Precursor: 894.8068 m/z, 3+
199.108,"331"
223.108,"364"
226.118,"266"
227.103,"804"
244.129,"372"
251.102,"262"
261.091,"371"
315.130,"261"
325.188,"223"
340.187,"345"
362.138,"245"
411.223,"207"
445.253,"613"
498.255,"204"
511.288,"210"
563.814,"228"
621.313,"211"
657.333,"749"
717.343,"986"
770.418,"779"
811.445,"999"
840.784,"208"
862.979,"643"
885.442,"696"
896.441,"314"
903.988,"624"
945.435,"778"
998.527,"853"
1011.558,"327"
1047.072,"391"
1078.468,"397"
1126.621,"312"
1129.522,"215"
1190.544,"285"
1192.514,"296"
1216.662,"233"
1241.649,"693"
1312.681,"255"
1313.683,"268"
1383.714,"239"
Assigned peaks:
m/z 445.25: y4
m/z 657.33: y6 +PD
m/z 770.42: y7 +L
m/z 885.44: y8 +D
m/z 998.53: y9 +L
m/z 1126.62: y10 +K
m/z 563.81: y10²⁺
m/z 1241.65: y11 +N[Deamidated]
m/z 1312.68: y12 +A
m/z 1383.71: y13 +A
m/z 903.99: y17²⁺
m/z 1011.56: y19²⁺ +SK
m/z 1047.07: y20²⁺ +A
m/z 1216.66: y23²⁺ +PEL
m/z 811.45: y23³⁺
m/z 251.10: b2 +YS
m/z 223.11: a2
m/z 199.11: int(PE-CO)
m/z 226.12: int(PQ)
m/z 227.10: int(PE)
m/z 244.13: int(N[Deamidated]K)
m/z 315.13: int(DAQ)
m/z 325.19: int(PQV)
m/z 340.19: int(PEL)
m/z 411.22: int(PELA)
m/z 498.26: int(PELAS)
m/z 1313.68: y12 M+1
Peptide matches:
* YSPELASKPQVVAAN[Deamidated]KLDLPDAQAR | 0.99
Calculated monoisotopic mass: 2681.4024 Da
Mass error: -1.4 ppm
Backbone bonds with an ion: 13 of 24
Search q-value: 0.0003
From protein: GTPase Obg (obg, Q1DC95)
Protein positions: 270-294
Taxon: Myxococcus xanthus
Measured neutral mass: 2681.399 Da
Residues whose order the peaks leave open: Y1-S2, P3-L5, S7-K8, P9-V12, P20-D21, A22-R25

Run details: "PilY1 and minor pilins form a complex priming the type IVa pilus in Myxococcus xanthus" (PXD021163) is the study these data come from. Sampled organism(s): Myxococcus xanthus DK 1622. Recorded for this sample: strain: DK1622 derivative. Peptides were generated by digestion with trypsin. Instrument for these spectra: Q Exactive.